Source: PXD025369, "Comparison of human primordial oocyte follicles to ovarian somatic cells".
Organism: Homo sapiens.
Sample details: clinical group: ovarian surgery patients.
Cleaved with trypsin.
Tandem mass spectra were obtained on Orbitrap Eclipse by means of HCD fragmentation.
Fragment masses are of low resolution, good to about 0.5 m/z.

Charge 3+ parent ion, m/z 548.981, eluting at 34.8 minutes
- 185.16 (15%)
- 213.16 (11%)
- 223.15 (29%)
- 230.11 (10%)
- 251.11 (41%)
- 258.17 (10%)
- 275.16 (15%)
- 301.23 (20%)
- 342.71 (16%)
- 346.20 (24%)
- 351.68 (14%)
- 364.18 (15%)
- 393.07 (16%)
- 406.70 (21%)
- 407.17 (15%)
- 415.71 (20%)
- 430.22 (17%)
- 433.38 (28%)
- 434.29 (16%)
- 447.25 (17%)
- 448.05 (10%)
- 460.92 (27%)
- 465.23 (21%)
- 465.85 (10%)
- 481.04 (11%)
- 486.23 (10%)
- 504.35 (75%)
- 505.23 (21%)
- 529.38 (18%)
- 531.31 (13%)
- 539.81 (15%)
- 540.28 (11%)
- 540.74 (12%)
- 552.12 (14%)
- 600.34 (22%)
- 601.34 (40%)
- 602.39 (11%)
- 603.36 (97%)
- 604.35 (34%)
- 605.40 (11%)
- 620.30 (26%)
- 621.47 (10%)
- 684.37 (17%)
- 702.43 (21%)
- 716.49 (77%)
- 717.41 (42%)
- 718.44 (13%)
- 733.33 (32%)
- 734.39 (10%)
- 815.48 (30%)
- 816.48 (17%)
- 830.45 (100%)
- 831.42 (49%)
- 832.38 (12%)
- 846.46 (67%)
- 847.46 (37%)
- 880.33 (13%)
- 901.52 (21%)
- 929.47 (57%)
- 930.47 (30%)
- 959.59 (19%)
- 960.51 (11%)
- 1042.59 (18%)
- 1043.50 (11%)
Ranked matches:
- IRTTETQVLVASAQK: firm, 99%
Modified residues: none; Chemical formula: C70H125N21O24; Monoisotopic mass: 1643.9206 Da; Intensity explained: 58%; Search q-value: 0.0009; Protein: Histidine--tRNA ligase, cytoplasmic (HARS1, P12081); Residues: 404-418; Stretches of unproven order: I1-E5, Q14-K15
Peak annotations:
258.17: y2-17
275.16: y2
301.23: b5^2
346.20: y3
351.68: b6^2
406.70: b7-18^2
415.71: b7^2
433.38: y4
465.23: b8^2
504.35: y5
505.23: y5 13C
601.34: b5
602.39: b5 13C
603.36: y6
604.35: y6 13C
684.37: b6-18
702.43: b6
716.49: y7
717.41: y7 13C
815.48: y8
816.48: y8 13C
830.45: b7
831.42: b7 13C
929.47: b8
930.47: b8 13C
1042.59: b9
1043.50: b9 13C